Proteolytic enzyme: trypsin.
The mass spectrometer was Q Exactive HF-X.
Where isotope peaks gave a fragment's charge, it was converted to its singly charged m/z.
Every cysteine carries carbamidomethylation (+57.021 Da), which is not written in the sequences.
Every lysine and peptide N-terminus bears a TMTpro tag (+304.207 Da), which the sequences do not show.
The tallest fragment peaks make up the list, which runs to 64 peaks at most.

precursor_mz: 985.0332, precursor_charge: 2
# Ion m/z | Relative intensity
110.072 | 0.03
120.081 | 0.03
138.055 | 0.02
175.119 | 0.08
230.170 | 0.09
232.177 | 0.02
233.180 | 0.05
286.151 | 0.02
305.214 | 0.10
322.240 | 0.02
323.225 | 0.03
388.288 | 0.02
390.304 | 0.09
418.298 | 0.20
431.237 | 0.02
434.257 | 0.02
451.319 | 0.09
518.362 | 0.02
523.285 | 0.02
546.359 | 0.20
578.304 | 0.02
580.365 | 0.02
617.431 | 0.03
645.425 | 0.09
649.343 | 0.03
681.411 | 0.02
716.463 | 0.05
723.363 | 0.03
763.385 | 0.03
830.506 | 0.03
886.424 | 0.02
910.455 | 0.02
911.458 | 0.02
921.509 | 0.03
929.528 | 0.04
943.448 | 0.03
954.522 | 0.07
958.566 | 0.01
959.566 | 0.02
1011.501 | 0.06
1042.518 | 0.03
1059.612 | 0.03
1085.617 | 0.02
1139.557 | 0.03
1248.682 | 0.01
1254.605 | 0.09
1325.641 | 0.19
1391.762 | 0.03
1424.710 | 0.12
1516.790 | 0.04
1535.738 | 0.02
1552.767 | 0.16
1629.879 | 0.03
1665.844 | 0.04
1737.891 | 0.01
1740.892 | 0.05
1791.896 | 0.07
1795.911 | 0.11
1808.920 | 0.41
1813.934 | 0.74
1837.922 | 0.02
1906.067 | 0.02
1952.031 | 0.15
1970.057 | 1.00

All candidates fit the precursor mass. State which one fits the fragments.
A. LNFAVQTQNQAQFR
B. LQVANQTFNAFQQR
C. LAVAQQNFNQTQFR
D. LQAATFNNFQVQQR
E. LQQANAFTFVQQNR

Choice B (LQVANQTFNAFQQR).

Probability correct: 99%
Peak identities: 175.119 (y1 +R), 431.237 (y3 +QQ), 578.304 (y4 +F), 649.343 (y5 +A), 763.385 (y6 +N), 910.455 (y7 +F), 1011.501 (y8 +T), 1139.557 (y9 +Q), 418.298 (b1 +L), 546.359 (b2 +Q), 645.425 (b3 +V), 716.463 (b4 +A), 830.506 (b5 +N), 958.566 (b6 +Q), 1059.612 (b7 +T), 1391.762 (b10 +FNA), 286.151 (y2-NH3), 390.304 (a1), 518.362 (a2), 617.431 (a3), 120.081 (Imm-F), 305.214 (cleaved tag), 911.458 (y7 M+1)